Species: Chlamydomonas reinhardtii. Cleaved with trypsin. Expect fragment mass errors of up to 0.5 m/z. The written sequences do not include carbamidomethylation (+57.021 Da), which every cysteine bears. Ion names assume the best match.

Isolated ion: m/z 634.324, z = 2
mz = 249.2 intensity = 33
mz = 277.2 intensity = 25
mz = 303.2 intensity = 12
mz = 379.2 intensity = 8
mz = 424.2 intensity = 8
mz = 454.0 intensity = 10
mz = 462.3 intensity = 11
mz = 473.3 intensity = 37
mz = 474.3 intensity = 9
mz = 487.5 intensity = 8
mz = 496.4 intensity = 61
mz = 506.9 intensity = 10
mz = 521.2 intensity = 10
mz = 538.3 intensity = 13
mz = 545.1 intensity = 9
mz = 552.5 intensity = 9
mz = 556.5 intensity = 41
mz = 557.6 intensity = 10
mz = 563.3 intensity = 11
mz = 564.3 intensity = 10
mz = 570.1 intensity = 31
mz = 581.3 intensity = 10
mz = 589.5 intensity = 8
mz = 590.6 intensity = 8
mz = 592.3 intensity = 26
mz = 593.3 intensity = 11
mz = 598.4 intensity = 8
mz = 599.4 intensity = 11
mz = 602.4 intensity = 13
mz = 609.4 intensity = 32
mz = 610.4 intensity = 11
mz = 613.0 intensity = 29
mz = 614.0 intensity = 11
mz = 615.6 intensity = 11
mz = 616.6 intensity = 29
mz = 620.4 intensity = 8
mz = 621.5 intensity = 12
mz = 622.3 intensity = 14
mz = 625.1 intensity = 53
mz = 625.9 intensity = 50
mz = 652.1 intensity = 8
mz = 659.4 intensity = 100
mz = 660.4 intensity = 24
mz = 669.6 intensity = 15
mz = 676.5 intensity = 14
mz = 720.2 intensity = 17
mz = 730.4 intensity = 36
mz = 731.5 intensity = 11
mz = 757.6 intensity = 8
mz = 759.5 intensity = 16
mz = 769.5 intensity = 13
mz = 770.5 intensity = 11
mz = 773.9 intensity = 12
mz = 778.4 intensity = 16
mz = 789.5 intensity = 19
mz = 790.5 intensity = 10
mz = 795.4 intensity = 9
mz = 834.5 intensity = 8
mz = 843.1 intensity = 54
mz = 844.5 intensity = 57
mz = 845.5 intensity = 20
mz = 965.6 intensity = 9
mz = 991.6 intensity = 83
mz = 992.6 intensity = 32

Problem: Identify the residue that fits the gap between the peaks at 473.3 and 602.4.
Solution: The gap equals 129.1 and corresponds to glutamate (E), which has a residue mass of 129.0.

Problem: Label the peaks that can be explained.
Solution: y2 +QR = 303.2, y4 +GI = 473.3, y5 +E = 602.4, y6 +G = 659.4, y7 +A = 730.4, y8 +N = 844.5, y9 +F = 991.6, y9(2+) = 496.4, b2 +YL = 277.2, b3 +F = 424.2, b4 +N = 538.3, b5 +A = 609.4, b7 +GE = 795.4, b9 +GI = 965.6, b5-NH3 = 592.3, b7-NH3 = 778.4, b8-H2O = 834.5, a2 = 249.2, prec-H2O(2+) = 625.1, y4+i = 474.3, b5-NH3+i = 593.3, b5+i = 610.4, y6+i = 660.4, y7+i = 731.5, y8+i = 845.5, y9+i = 992.6

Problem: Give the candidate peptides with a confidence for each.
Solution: YLFNAGEGIQR
Reliability: 99%

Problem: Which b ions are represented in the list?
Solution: b2, b3, b4, b5, b7 and b9.